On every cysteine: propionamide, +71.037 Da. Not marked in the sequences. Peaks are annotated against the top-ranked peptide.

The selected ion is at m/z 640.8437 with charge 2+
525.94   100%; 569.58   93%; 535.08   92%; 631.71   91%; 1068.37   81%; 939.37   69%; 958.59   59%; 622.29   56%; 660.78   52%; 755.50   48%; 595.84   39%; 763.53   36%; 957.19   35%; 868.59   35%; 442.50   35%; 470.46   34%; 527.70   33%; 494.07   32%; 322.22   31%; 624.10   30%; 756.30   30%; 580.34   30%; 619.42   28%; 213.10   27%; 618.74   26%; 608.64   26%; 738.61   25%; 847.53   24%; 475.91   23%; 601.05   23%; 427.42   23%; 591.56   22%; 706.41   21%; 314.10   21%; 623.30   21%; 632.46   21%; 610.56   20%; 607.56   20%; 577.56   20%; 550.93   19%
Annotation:
755.50	y6
868.59	y7 +I
939.37	y8 +A
470.46	y8 2+
1068.37	y9 +E
591.56	y10 2+ +L
213.10	b2 +VL
314.10	a3
631.71	prec-H2O 2+
Best hit: VLEAIDSDKYK (prob. 99%)
Intensity explained: 28%
Protein match: 2,3-bisphosphoglycerate-independent phosphoglycerate mutase (gpmI, A0A4P9CB31)
Protein positions: 380-390
Observed mass: 1279.673 Da
Order not fixed by the main ion series: D6-K11

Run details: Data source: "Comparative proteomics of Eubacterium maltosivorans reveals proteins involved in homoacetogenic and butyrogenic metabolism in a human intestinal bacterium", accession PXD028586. Biological source: Eubacterium maltosivorans. The enzyme used for digestion was trypsin. Instrument: LTQ Orbitrap, CID. Fragment masses are of low resolution, good to about 0.5 m/z.